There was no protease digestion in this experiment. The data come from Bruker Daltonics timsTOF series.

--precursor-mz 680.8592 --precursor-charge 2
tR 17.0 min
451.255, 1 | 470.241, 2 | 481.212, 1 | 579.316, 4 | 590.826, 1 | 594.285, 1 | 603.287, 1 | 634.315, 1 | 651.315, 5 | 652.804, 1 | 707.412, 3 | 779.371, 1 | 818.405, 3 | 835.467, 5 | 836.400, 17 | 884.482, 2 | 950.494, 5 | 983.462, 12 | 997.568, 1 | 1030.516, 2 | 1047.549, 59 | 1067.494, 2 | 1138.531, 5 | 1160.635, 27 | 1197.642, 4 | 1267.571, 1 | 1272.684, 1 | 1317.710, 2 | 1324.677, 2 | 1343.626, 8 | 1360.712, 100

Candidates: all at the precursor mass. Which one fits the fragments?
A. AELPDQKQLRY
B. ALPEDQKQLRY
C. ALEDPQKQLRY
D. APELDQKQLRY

It is A, AELPDQKQLRY. b and y ions with a match: 7 for A, 5 for B, 5 for C and 5 for D.

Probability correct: 99%
Labelled peaks: [(451.255, "y3"), (579.316, "y4"), (707.412, "y5"), (835.467, "y6"), (950.494, "y7"), (1030.516, "y8-NH3"), (1047.549, "y8"), (1160.635, "y9"), (1360.712, "p")]